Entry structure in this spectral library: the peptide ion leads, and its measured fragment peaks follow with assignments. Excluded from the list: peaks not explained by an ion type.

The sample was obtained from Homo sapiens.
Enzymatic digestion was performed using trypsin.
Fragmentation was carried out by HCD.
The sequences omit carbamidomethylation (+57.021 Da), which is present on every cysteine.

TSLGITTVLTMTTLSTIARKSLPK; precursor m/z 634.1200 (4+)
161.0922 274 (a2)
187.1444 99 (int IT-CO)
189.0871 271 (b2)
215.1392 104 (int IT)
226.1552 131 (y2-H2O)
244.1658 602 (y2)
284.1604 264 (b3-H2O)
359.1927 110 (b4)
444.2817 158 (y4)
454.2664 177 (b5-H2O)
472.2773 150 (b5)
550.8444 185 (y10^2)
607.3867 246 (y11^2)
656.3637 143 (b7-H2O)
657.9094 405 (y12^2)
699.4292 116 (y13-H2O^2)
708.4333 934 (y13^2)
755.4310 188 (b8-H2O)
773.4411 97 (b8)
773.9534 608 (y14^2)
815.4720 161 (y15-H2O^2)
824.4771 999 (y15^2)
872.0140 225 (y16-H2O^2)
881.0195 625 (y16^2)
922.0479 104 (y17-NH3^2)
930.5550 141 (y17^2)
981.0775 110 (y18^2)
1031.6013 146 (y19^2)
1100.6791 208 (y10)
Chance of being right: 0.99

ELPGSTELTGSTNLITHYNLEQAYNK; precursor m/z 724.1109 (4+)
136.0759 158 (imm Y)
215.1393 999 (a2)
243.1337 274 (b2)
261.1563 215 (y2)
424.2195 139 (y3)
472.2036 394 (int PGSTE)
495.2560 138 (y4)
585.2874 230 (b6)
623.3158 153 (y5)
690.8318 145 (y11^2)
747.3756 213 (y12^2)
747.8757 229 (y12^2 iso1)
752.3578 147 (y6)
803.9155 136 (y13^2)
860.9370 204 (y14^2)
861.4358 257 (y14^2 iso1)
884.4377 157 (y24^3)
911.4589 124 (y15^2)
979.4819 159 (y8)
983.4884 444 (y17^2)
1034.0137 226 (y18^2)
1142.5491 169 (y9)
1380.6600 143 (y11)
Chance of being right: 0.99